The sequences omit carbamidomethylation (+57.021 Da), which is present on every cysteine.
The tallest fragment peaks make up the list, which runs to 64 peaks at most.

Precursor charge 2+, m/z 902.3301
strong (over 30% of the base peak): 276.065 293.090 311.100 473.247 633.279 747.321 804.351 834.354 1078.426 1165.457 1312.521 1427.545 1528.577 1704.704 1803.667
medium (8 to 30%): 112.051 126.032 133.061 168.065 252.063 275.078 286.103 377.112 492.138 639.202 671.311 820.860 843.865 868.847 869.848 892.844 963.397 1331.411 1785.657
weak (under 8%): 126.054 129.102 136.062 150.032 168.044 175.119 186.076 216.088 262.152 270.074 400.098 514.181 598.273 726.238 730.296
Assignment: DCTDFSDESNCPNSR
Confidence in the match: 99%
Modifications: only the fixed ones
Elemental formula: C68H102N22O32S2
Monoisotopic mass: 1802.6472 Da
Mass error: -0.9 ppm
Explained intensity: 55%
Bond coverage: 12 of 14
Organism: Exaiptasia diaphana
Marked peaks: 175.119 [y1] | 262.152 [y2] | 275.078 [NC internal] | 276.065 [b2] | 377.112 [b3] | 473.247 [y4] | 492.138 [b4] | 633.279 [y5] | 639.202 [b5] | 726.238 [b6] | 730.296 [y6-NH3] | 747.321 [y6] | 834.354 [y7] | 963.397 [y8] | 1078.426 [y9] | 1165.457 [y10] | 1312.521 [y11] | 1331.411 [b11] | 1427.545 [y12] | 1528.577 [y13]

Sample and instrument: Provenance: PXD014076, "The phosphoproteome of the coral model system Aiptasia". The biological source of the sample is Exaiptasia diaphana. Recorded for this sample: material: whole anemones; extract: TiO2 phosphopeptide enrichment after high pH fractionation. Protease used: trypsin. The peak lists were processed by MaxQuant, which moves fragments of known charge to their 1+ m/z.